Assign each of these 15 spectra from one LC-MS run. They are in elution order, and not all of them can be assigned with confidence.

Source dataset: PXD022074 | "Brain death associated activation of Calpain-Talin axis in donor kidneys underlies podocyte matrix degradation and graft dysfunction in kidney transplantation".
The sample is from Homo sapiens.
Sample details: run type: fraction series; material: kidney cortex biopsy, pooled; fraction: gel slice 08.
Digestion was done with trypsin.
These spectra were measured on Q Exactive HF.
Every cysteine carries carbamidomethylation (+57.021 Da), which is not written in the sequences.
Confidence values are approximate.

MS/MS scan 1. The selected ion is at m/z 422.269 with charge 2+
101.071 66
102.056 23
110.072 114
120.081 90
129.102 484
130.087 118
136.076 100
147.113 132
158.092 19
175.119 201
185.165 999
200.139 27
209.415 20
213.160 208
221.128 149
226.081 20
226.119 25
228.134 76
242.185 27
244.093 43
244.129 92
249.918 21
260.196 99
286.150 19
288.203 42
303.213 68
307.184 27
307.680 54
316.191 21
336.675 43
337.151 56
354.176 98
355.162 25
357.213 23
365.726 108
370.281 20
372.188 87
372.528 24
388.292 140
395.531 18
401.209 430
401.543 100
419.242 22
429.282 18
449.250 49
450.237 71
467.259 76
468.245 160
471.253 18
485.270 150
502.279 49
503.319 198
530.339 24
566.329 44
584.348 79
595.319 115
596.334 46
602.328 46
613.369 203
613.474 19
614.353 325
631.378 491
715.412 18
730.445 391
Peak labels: 147.11 -> y1; 260.20 -> y2; 388.29 -> y3; 503.32 -> y4; 631.38 -> y5; 316.19 -> y5^2+; 730.45 -> y6; 365.73 -> y6^2+; 213.16 -> b2; 129.10 -> y1-H2O; 130.09 -> y1-NH3; 242.19 -> y2-H2O; 370.28 -> y3-H2O; 613.37 -> y5-H2O; 614.35 -> y5-NH3; 307.18 -> y5-H2O^2+; 307.68 -> y5-NH3^2+; 357.21 -> y6-NH3^2+; 566.33 -> b5-H2O; 185.17 -> a2; 200.14 -> internal-VQ-CO; 228.13 -> internal-VQ; 244.09 -> internal-QD; 244.13 -> internal-DK; 372.19 -> internal-QDK; 471.25 -> internal-VQDK; 485.27 -> internal-QDKL; 101.07 -> Imm-Q
Best candidate: IVQDKLK
Reliability: near certain
Cleavages seen: 6 of 6; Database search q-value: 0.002; Protein match: Transportin-2 (TNPO2, O14787)

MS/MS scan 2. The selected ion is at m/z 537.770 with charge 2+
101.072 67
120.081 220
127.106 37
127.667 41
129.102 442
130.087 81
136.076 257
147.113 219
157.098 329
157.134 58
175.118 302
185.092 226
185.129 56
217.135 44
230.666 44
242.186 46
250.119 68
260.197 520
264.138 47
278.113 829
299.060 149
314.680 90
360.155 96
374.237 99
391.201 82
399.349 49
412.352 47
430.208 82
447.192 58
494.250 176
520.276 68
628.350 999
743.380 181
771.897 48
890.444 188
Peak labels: 175.12 -> y1; 628.35 -> y5; 314.68 -> y5^2+; 743.38 -> y6; 890.44 -> y7; 494.25 -> y8^2+; 185.09 -> b2; 447.19 -> b4; 157.10 -> a2; 360.16 -> internal-PFD; 120.08 -> Imm-F
Best candidate: SPFDPNNKR
Reliability: near certain
Cleavages seen: 5 of 8; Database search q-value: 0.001; Protein match: Sarcosine dehydrogenase, mitochondrial (SARDH, Q9UL12)

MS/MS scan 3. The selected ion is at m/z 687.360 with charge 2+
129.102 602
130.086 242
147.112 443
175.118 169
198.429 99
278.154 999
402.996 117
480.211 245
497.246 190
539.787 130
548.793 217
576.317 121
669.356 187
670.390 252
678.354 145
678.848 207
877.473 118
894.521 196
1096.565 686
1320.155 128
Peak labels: 147.11 -> y1; 278.15 -> y2; 480.21 -> y4; 877.47 -> y8; 497.25 -> b4; 894.52 -> b8; 1096.57 -> b10; 548.79 -> b10^2+; 129.10 -> y1-H2O; 130.09 -> y1-NH3; 539.79 -> b10-H2O^2+; 678.35 -> precursor-H2O^2+; 678.85 -> precursor-NH3^2+
Best candidate: RPQDKVAVSDMK
Reliability: very likely
Cleavages seen: 4 of 11; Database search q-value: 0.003; Protein match: Cytoplasmic aconitate hydratase (ACO1, P21399)

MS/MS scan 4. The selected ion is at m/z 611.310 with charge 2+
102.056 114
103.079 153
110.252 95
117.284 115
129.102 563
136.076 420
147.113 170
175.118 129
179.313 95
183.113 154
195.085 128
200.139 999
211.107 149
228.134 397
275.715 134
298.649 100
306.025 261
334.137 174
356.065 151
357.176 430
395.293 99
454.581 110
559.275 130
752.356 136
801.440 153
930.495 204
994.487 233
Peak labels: 147.11 -> y1; 752.36 -> y6; 994.49 -> y8; 228.13 -> b2; 357.18 -> b3; 129.10 -> y1-H2O; 801.44 -> y7-CH4SO; 211.11 -> b2-NH3; 200.14 -> a2; 102.06 -> Imm-E
Best candidate: NLELSQDM(ox)KK
Reliability: very likely
Cleavages seen: 4 of 9; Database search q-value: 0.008; Protein match: Protein phosphatase 1 regulatory subunit 21 (PPP1R21, Q6ZMI0)

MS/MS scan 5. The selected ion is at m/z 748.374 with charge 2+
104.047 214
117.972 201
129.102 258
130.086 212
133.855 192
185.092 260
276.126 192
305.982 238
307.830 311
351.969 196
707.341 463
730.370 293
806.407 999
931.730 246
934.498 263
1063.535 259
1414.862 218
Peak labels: 707.34 -> y5; 806.41 -> y6; 934.50 -> y7; 1063.54 -> y8; 185.09 -> b2-H2O
Best candidate: TTETEKVQEFQR
Reliability: very likely
Cleavages seen: 4 of 11; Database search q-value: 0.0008; Protein match: RalA-binding protein 1 (RALBP1, Q15311)

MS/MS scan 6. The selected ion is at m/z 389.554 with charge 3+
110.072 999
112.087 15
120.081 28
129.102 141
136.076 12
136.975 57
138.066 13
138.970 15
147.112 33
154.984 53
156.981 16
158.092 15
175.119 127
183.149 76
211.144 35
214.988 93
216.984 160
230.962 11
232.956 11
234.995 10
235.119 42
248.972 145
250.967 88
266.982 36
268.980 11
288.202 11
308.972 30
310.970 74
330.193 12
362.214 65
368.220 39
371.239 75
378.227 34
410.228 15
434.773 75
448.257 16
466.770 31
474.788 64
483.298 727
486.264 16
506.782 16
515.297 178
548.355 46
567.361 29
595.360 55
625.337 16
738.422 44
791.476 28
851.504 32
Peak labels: 175.12 -> y1; 288.20 -> y2; 410.23 -> y6^2+; 466.77 -> y7^2+; 515.30 -> y8^2+; 235.12 -> b2; 158.09 -> y1-NH3; 371.24 -> y3-CH4SO; 486.26 -> y4-CH4SO; 378.23 -> y6-CH4SO^2+; 434.77 -> y7-CH4SO^2+; 483.30 -> y8-CH4SO^2+; 506.78 -> y8-NH3^2+; 330.19 -> b3-H2O; 368.22 -> precursor-CH4SO^3+; 595.36 -> internal-PLIRD; 110.07 -> Imm-H; 112.09 -> Imm-R-NH3
Best candidate: HPLIRDM(ox)LR
Reliability: near certain
Cleavages seen: 5 of 8; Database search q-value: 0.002

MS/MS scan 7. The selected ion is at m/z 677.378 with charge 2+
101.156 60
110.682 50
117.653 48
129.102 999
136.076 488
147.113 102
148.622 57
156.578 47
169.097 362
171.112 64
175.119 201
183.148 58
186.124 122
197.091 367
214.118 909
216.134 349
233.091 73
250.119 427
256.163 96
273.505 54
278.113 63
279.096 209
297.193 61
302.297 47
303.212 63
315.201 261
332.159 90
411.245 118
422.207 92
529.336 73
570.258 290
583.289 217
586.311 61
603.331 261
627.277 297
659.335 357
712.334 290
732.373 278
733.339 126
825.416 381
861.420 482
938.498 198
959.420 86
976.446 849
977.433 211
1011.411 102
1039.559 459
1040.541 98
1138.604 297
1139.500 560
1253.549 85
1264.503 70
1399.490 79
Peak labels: 175.12 -> y1; 411.25 -> y3; 583.29 -> y5; 712.33 -> y6; 825.42 -> y7; 938.50 -> y8; 1039.56 -> y9; 1138.60 -> y10; 216.13 -> b2; 315.20 -> b3; 529.34 -> b5; 297.19 -> b3-H2O
Best candidate: SKVTLLEGDHVR
Reliability: near certain
Cleavages seen: 8 of 11; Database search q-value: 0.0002; Protein match: Cold shock domain-containing protein E1 (CSDE1, O75534)
Another precursor seems to contribute: VNYDEENWRK [z=2] - 147.11 -> y1; 214.12 -> b2; 303.21 -> y2; 603.33 -> y4; 732.37 -> y5; 861.42 -> y6; 976.45 -> y7; 1139.50 -> y8; 1253.55 -> y9

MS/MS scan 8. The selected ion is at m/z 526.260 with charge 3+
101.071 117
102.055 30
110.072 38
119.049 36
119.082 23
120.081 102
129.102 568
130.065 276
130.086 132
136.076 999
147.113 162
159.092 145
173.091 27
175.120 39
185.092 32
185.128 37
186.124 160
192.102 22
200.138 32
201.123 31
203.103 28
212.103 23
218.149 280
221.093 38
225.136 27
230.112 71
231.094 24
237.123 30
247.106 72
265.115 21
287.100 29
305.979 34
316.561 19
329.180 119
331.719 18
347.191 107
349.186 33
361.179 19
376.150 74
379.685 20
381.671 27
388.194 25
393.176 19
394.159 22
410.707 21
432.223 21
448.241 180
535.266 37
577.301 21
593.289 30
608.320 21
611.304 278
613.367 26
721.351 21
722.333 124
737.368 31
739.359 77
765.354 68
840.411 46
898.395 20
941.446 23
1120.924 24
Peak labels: 147.11 -> y1; 218.15 -> y2; 347.19 -> y3; 448.24 -> y4; 611.30 -> y5; 739.36 -> y6; 840.41 -> y7; 941.45 -> y8; 221.09 -> b2; 349.19 -> b3; 535.27 -> b4; 737.37 -> b6; 129.10 -> y1-H2O; 130.09 -> y1-NH3; 200.14 -> y2-H2O; 201.12 -> y2-NH3; 329.18 -> y3-H2O; 593.29 -> y5-H2O; 721.35 -> y6-H2O; 722.33 -> y6-NH3; 361.18 -> y6-H2O^2+; 410.71 -> b7-H2O^2+; 185.09 -> internal-TT-H2O; 186.12 -> internal-GK; 203.10 -> internal-TT; 212.10 -> internal-TQ-H2O; 230.11 -> internal-TQ; 376.15 -> internal-YTE-H2O; 393.18 -> internal-TQY; 394.16 -> internal-YTE; 101.07 -> Imm-Q; 102.06 -> Imm-E; 136.08 -> Imm-Y; 159.09 -> Imm-W
Best candidate: YGKWTTTQYTEAK
Reliability: near certain
Cleavages seen: 11 of 12; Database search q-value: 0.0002; Protein match: Dimethylglycine dehydrogenase, mitochondrial (DMGDH, Q9UI17)

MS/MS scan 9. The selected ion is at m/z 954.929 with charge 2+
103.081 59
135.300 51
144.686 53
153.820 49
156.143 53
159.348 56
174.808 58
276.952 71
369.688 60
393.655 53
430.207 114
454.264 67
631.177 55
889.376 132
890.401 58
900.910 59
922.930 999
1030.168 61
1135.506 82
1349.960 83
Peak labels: 1135.51 -> y10; 430.21 -> b4; 889.38 -> b8; 922.93 -> precursor-CH4SO^2+
Best candidate: ARSDGTWDVETPQGSM(ox)R
Reliability: toss-up

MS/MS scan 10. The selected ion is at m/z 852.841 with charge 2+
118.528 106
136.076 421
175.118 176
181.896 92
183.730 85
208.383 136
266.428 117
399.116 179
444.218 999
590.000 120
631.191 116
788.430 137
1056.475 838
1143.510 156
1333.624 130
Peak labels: 175.12 -> y1; 444.22 -> y4; 1056.48 -> y10; 1143.51 -> y11; 399.12 -> b4; 631.19 -> b6-H2O; 136.08 -> Imm-Y
Best candidate: (pyro)-QDGDYSPDNSAQPGDR
Reliability: very likely
Cleavages seen: 5 of 15; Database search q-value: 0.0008; Protein match: 2-oxoadipate dehydrogenase complex component E1 (DHTKD1, Q96HY7)

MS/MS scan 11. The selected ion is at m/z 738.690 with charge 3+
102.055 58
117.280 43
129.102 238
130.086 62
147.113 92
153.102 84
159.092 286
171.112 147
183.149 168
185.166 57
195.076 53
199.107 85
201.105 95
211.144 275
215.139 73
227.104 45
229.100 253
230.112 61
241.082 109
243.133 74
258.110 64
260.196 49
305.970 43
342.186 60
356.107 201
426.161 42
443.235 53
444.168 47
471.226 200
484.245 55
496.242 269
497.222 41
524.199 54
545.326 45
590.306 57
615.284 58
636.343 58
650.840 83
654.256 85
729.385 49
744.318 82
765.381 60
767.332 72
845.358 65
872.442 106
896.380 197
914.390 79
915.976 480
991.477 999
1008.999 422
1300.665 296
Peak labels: 147.11 -> y1; 636.34 -> y5; 765.38 -> y6; 991.48 -> y8; 496.24 -> y8^2+; 1300.67 -> y11; 650.84 -> y11^2+; 258.11 -> b2; 444.17 -> b4; 914.39 -> b8; 129.10 -> y1-H2O; 130.09 -> y1-NH3; 241.08 -> b2-NH3; 356.11 -> b3-NH3; 426.16 -> b4-H2O; 524.20 -> b5-NH3; 654.26 -> b6-H2O; 767.33 -> b7-H2O; 896.38 -> b8-H2O; 230.11 -> a2; 183.15 -> internal-PL-CO; 199.11 -> internal-EP-CO; 201.11 -> internal-PM-CO; 211.14 -> internal-PL; 215.14 -> internal-IE-CO; 227.10 -> internal-EP; 229.10 -> internal-PM; 243.13 -> internal-IE; 342.19 -> internal-PMI; 471.23 -> internal-PMIE; 615.28 -> internal-PEEKM; 744.32 -> internal-PEEKME; 102.06 -> Imm-E
Best candidate: QEDAPMIEPLVPEEKMETK
Reliability: very likely
Cleavages seen: 7 of 18; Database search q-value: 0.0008; Protein match: Isoform 2 of Band 4.1-like protein 3 (EPB41L3, Q9Y2J2-2)

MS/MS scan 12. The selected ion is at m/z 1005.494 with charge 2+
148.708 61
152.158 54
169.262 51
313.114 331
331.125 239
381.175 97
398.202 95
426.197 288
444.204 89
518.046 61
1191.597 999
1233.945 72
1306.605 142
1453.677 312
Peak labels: 1191.60 -> y11; 1306.61 -> y12; 1453.68 -> y13; 331.13 -> b3; 444.20 -> b4; 313.11 -> b3-H2O; 426.20 -> b4-H2O
Best candidate: ENSLLFDPLSSSSSNKER
Reliability: very likely
Cleavages seen: 5 of 17; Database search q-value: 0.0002; Protein match: Aminopeptidase N (ANPEP, P15144)

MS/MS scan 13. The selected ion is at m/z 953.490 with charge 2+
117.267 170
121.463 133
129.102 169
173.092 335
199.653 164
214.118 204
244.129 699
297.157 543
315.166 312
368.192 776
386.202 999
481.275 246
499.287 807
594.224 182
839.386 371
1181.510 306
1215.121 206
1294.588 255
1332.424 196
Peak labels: 839.39 -> y7; 1181.51 -> y10; 1294.59 -> y11; 173.09 -> b2; 244.13 -> b3; 315.17 -> b4; 386.20 -> b5; 499.29 -> b6; 129.10 -> y1-H2O; 297.16 -> b4-H2O; 368.19 -> b5-H2O; 481.28 -> b6-H2O; 214.12 -> internal-AAA; 594.22 -> internal-PSYMD
Best candidate: TAAAAIILNNNPSYMDVK
Reliability: very likely
Cleavages seen: 8 of 17; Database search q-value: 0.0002; Protein match: Microsomal triglyceride transfer protein large subunit (MTTP, P55157)

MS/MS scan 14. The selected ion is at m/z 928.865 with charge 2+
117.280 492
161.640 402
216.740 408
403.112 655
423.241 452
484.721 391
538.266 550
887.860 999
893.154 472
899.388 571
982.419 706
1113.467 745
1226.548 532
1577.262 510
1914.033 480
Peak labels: 423.24 -> y3; 538.27 -> y4; 899.39 -> y7; 1113.47 -> y9-CH4SO; 1226.55 -> y10-CH4SO; 403.11 -> b3-NH3
Best candidate: QMCM(ox)IM(ox)MEMTDFTR
Reliability: long shot
Alternatives: QMCMIM(ox)M(ox)EMTDFTR (long shot); QMCM(ox)IMM(ox)EMTDFTR (long shot)

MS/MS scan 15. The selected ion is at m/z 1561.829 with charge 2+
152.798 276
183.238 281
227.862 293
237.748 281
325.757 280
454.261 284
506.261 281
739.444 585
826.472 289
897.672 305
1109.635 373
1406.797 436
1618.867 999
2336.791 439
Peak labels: 739.44 -> y7; 826.47 -> y8; 1109.64 -> y11; 1406.80 -> y14; 1618.87 -> y16; 454.26 -> b5-H2O
Best candidate: GLTTVFSGIGQPAFQPDSPLPSVSPALSPVR
Reliability: toss-up